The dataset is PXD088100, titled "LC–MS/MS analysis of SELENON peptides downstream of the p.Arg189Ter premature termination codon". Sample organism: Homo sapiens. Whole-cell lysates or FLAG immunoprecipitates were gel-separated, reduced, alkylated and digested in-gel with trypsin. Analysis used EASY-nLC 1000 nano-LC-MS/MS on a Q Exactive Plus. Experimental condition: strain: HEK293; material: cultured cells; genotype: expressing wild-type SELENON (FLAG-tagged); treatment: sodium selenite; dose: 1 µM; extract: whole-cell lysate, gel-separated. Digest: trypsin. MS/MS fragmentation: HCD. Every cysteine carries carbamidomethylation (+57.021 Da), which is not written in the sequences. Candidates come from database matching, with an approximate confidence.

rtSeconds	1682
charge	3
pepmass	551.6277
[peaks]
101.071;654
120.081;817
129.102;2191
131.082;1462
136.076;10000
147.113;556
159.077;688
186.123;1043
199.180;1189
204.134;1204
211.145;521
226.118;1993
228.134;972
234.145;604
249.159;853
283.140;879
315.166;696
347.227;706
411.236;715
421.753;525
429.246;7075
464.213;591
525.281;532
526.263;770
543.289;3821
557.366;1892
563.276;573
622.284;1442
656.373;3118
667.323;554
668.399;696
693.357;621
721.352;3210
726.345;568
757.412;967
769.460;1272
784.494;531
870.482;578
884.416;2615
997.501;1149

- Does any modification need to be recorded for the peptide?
  Nope.

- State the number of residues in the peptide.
  The peptide has 15 residues.

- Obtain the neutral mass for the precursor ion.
  1651.861 Da, the result of (m/z minus 1.00728) times 3.

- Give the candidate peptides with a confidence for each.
  SAGKYDVYLINPQGK
P(correct): 0.99

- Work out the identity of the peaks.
  immonium Q = 101.07, y1-H2O+ = 129.10, a2+ = 131.08, immonium Y = 136.08, y1+ = 147.11, b2+ = 159.08, y2-H2O+ = 186.12, y2+ = 204.13, internal PQ = 226.12, internal IN = 228.13, internal PQG = 283.14, y3-NH3+ = 315.17, y4-H2O+ = 411.24, y4+ = 429.25, internal GKYD = 464.21, y5-NH3+ = 526.26, y5+ = 543.29, b6+ = 622.28, y6+ = 656.37, a7+ = 693.36, b7+ = 721.35, y7+ = 769.46, b8+ = 884.42, b9+ = 997.50
Probably co-isolated: KKELEEIVQPIISK (3+), giving y2+ = 234.15, y3+ = 347.23, y5+ = 557.37, b6+ = 757.41, y7+ = 784.49